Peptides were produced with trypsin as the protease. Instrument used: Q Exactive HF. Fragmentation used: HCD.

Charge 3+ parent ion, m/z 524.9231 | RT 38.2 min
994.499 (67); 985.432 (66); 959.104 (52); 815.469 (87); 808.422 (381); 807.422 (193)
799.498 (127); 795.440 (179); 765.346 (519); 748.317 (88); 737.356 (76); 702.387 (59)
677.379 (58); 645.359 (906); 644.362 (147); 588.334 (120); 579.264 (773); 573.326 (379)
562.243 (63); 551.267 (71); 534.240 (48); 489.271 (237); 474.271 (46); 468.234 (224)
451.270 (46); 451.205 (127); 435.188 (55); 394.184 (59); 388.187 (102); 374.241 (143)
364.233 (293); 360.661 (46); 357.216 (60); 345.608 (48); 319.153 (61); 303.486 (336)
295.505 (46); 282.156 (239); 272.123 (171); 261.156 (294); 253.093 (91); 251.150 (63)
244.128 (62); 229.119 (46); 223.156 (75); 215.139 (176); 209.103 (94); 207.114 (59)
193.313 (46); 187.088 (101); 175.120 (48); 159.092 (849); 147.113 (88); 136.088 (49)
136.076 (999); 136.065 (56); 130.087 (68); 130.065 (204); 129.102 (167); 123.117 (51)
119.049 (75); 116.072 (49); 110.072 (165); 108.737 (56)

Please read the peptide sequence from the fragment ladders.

Given a precursor m/z of 524.9231 and a charge of 3+, the neutral mass equals 1571.747 Da.

y ladder (C-terminus first), start = water + proton (19.018):
y1 147.113: +128.095 = K
y2 261.156: +114.043 = N
y3 374.241: +113.085 = L/I
y4 489.271: +115.030 = D
y5 588.334: +99.063 = V
y6 645.359: +57.025 = G
y7 808.422: +163.063 = Y
y8 994.499: +186.077 = W
From the final y ion to the full peptide (MH+): 578.26 = a gap, not read here

b series, reading in from the N-terminus, initial value a proton (1.007):
b2 209.103: +208.096 = tentatively A + H, order unknown
b4 394.184: +185.081 = tentatively A + N, or G + Q, order unknown
b5 451.205: +57.021 = G
b6 579.264: +128.059 = Q
b7 765.346: +186.082 = W
b9 985.432: +220.086 = tentatively G + Y, order unknown

Together the steps give [gap 208.096][gap 185.081]GQWYGVDLNK, with each open stretch written as its mass. I and L are not distinguished.

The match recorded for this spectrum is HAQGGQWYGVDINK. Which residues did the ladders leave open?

208.096: HA, 208.096 by calculation
185.081: QG, 185.080 by calculation
Calculated mass 1571.748 Da; observed 1571.747 Da.

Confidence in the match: secure, 99%
Matched peaks: 147.113: y1, 261.156: y2, 374.241: y3, 489.271: y4, 588.334: y5, 645.359: y6, 808.422: y7, 994.499: y8, 209.103: b2, 394.184: b4, 451.205: b5, 579.264: b6, 765.346: b7, 985.432: b9, 129.102: y1-H2O, 130.087: y1-NH3, 244.128: y2-NH3, 357.216: y3-NH3, 319.153: b3-H2O, 562.243: b6-NH3, 748.317: b7-NH3, 534.240: b10-NH3^2+, 551.267: a6, 229.119: int. DI, 272.123: int. GVD, 435.188: int. YGVD, 110.072: immonium H, 136.076: immonium Y, 159.092: immonium W